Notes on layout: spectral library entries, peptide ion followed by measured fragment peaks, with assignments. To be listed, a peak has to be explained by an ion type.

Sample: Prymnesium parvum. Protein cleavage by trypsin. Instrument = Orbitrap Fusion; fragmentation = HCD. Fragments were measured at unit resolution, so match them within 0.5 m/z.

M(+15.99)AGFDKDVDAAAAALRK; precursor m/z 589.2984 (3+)
pico 147.16 intens. 0.714 y1
pico 191.08 intens. 0.552 a2
pico 219.15 intens. 0.436 b2
pico 258.16 intens. 0.784 b3-H2O or y8+++
pico 395.20 intens. 0.244 a4
pico 416.32 intens. 0.406 y3
pico 487.30 intens. 0.550 y4
pico 558.43 intens. 0.852 y5
pico 559.40 intens. 0.397 y5 M+1
pico 569.13 intens. 0.278 b11++
pico 629.47 intens. 1.000 y6
pico 630.50 intens. 0.505 y6 M+1
pico 700.48 intens. 0.241 y7
pico 774.77 intens. 0.434 y15++
pico 886.45 intens. 0.239 y9
Reliability: confident

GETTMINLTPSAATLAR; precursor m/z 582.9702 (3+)
pico 157.14 intens. 0.521 y1-H2O
pico 159.11 intens. 0.389 a2
pico 175.13 intens. 0.297 y1
pico 187.14 intens. 0.290 b2
pico 228.16 intens. 0.187 y2-H2O
pico 246.19 intens. 0.155 y2
pico 341.21 intens. 0.109 y3-H2O
pico 394.02 intens. 0.099 y8++
pico 460.25 intens. 0.120 y4
pico 531.27 intens. 0.199 y5
pico 602.39 intens. 0.235 y6
pico 603.34 intens. 0.095 y6 M+1
pico 786.48 intens. 1.000 y8
pico 787.45 intens. 0.377 y8 M+1
pico 887.43 intens. 0.122 y9
Reliability: confident

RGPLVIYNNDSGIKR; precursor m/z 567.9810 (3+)
pico 136.10 intens. 0.884 immonium Y
pico 157.16 intens. 0.129 y1-H2O
pico 175.13 intens. 0.218 y1
pico 197.07 intens. 0.076 b2-NH3
pico 214.04 intens. 0.064 b2
pico 280.67 intens. 0.123 y5++
pico 338.11 intens. 0.074 y6++
pico 395.29 intens. 0.090 y7++
pico 424.33 intens. 0.385 b4
pico 473.28 intens. 0.229 y4
pico 495.33 intens. 0.160 a5
pico 523.34 intens. 1.000 b5
pico 533.81 intens. 0.063 y9++
pico 560.40 intens. 0.408 y5
pico 608.49 intens. 0.223 a6
pico 636.43 intens. 0.767 b6
pico 675.43 intens. 0.247 y6
pico 755.43 intens. 0.094 b14-H2O++
pico 789.50 intens. 0.199 y7
pico 799.52 intens. 0.213 b7
pico 886.50 intens. 0.113 y8-NH3
pico 903.43 intens. 0.275 y8
pico 913.51 intens. 0.095 b8
pico 1066.54 intens. 0.191 y9
Reliability: confident

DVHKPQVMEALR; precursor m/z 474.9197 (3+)
pico 157.15 intens. 0.062 y1-H2O
pico 158.10 intens. 0.078 y1-NH3
pico 175.13 intens. 0.299 y1
pico 187.14 intens. 1.000 a2
pico 215.15 intens. 0.055 b2
pico 271.18 intens. 0.089 y2-NH3
pico 288.23 intens. 0.060 y2
pico 334.19 intens. 0.073 b3-H2O
pico 342.29 intens. 0.042 y3-NH3
pico 352.25 intens. 0.231 b3
pico 359.19 intens. 0.293 y3
pico 472.30 intens. 0.051 y8++
pico 480.43 intens. 0.050 b4
pico 488.32 intens. 0.539 y4
pico 536.29 intens. 0.149 y9++
pico 619.35 intens. 0.675 y5
pico 705.39 intens. 0.057 b6
pico 718.45 intens. 0.170 y6
pico 829.41 intens. 0.045 y7-NH3
pico 846.61 intens. 0.065 y7
pico 943.57 intens. 0.781 y8
pico 944.52 intens. 0.037 y8 M+1
pico 1071.67 intens. 0.038 y9
Reliability: confident

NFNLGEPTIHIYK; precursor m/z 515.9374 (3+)
pico 129.11 intens. 0.291 y1-H2O
pico 130.07 intens. 0.545 y1-NH3
pico 136.10 intens. 0.238 immonium Y
pico 147.14 intens. 0.328 y1
pico 234.13 intens. 1.000 a2
pico 245.08 intens. 0.242 b2-NH3 or b4++
pico 262.07 intens. 0.472 b2
pico 310.19 intens. 0.216 y2
pico 359.15 intens. 0.151 b3-NH3
pico 375.99 intens. 0.145 b3
pico 436.26 intens. 0.211 y7++
pico 560.31 intens. 0.245 y4
pico 673.48 intens. 0.110 y5
pico 871.51 intens. 0.265 y7
Reliability: confident